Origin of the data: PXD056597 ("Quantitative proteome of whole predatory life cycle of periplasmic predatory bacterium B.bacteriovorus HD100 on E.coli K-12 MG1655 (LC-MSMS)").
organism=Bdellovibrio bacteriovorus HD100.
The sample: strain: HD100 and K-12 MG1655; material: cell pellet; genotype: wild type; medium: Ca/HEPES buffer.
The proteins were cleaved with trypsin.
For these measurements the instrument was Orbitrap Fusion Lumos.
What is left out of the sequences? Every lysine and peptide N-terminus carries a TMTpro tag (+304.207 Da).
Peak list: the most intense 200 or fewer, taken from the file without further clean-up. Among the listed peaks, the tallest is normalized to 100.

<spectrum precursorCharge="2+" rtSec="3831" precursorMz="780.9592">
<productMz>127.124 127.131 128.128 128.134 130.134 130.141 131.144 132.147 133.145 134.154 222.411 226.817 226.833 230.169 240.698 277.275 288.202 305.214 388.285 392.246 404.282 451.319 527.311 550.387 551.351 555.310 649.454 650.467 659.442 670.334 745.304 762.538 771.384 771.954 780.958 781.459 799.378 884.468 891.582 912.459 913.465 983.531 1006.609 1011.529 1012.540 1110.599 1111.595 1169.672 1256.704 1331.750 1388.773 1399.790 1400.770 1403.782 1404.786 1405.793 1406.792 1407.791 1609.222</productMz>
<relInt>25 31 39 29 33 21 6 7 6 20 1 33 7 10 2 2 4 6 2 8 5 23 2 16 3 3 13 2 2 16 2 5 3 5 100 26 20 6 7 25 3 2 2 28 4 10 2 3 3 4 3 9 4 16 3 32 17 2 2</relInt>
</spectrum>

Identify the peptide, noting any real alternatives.
SYDEIVVK
P(correct): 99%

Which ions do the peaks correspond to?
127.124 -> reporter ion, 127.131 -> reporter ion, 128.128 -> reporter ion, 128.134 -> reporter ion, 130.134 -> reporter ion, 130.141 -> reporter ion, 131.144 -> reporter ion, 132.147 -> reporter ion, 133.145 -> reporter ion, 134.154 -> reporter ion, 305.214 -> intact tag, 392.246 -> b1+, 451.319 -> y1+, 527.311 -> a2+, 550.387 -> y2+, 555.310 -> b2+, 649.454 -> y3+, 670.334 -> b3+, 762.538 -> y4+, 771.384 -> a4+, 771.954 -> precursor-H2O++, 780.958 -> precursor++, 781.459 -> precursor++ isotope, 799.378 -> b4+, 884.468 -> a5+, 891.582 -> y5+, 912.459 -> b5+, 913.465 -> b5+ isotope, 983.531 -> a6+, 1006.609 -> y6+, 1011.529 -> b6+, 1012.540 -> b6+ isotope, 1110.599 -> b7+, 1111.595 -> b7+ isotope, 1169.672 -> y7+

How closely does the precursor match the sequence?
Since the calculated m/z is 780.9601, the error works out to -1.1 ppm.

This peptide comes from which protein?
Uncharacterized protein (Bd0173, Q6MRB7), residues 712 to 719.

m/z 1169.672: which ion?
Ion y7+ is the peak at m/z 1169.672: the last 7 residues (YDEIVVK), charge 1+.

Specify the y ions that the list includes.
y1, y2, y3, y4, y5, y6 and y7.